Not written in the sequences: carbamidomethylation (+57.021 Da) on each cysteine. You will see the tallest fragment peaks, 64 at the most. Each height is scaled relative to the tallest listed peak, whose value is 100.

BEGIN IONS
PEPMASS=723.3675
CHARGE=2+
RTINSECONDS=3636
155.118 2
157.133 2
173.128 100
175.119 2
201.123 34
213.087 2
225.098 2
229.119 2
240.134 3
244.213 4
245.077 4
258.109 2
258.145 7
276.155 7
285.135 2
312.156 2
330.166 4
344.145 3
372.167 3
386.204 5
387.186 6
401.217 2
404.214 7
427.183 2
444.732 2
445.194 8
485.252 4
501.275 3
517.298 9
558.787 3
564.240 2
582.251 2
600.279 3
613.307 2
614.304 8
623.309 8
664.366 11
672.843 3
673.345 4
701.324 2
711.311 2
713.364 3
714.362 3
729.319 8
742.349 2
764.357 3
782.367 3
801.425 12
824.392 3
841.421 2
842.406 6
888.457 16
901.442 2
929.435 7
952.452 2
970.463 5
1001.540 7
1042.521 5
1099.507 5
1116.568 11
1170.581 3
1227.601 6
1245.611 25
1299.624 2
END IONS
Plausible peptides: {"TVEDLSHFIQEK": "near certain, 99%"}
Formula: C64H100N16O22; Monoisotopic mass: 1444.7198 Da; Bonds covered: 11 of 11; From protein: protein disulfide-isomerase (EHI_071590, C4MB38); Residues: 143-154; Species: Entamoeba histolytica; Measured neutral mass: 1444.720 Da; Residues whose order the peaks leave open: none
Annotated peaks:
276.155 y(2)
404.214 y(3)
517.298 y(4)
664.366 y(5)
801.425 y(6)
401.217 y(6)++
888.457 y(7)
444.732 y(7)++
1001.540 y(8)
501.275 y(8)++
1116.568 y(9)
558.787 y(9)++
1245.611 y(10)
623.309 y(10)++
672.843 y(11)++
201.123 b(2)
330.166 b(3)
445.194 b(4)
782.367 b(7)
929.435 b(8)
1042.521 b(9)
1170.581 b(10)
1299.624 b(11)
258.145 y(2)-H2O
386.204 y(3)-H2O
387.186 y(3)-NH3
1227.601 y(10)-H2O
614.304 y(10)-H2O++
312.156 b(3)-H2O
427.183 b(4)-H2O
764.357 b(7)-H2O
173.128 a(2)
901.442 a(8)
714.362 prec-H2O++
225.098 int SH
229.119 int VE
245.077 int ED
258.109 int QE
285.135 int HF
344.145 int VED
372.167 int SHF
485.252 int LSHF
673.345 y(11)++ 13C

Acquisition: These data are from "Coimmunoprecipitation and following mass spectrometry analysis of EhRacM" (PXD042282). Sample: Entamoeba histolytica HM-1:IMSS. Experimental condition: strain: HM-1:IMSS; material: trophozoites; genotype: HA-EhRacM overexpression; treatment: DSP crosslinking; medium: BIS medium; extract: anti-HA co-immunoprecipitation eluate. Peptides were generated by digestion with trypsin. The peptides were measured on Orbitrap Fusion Lumos.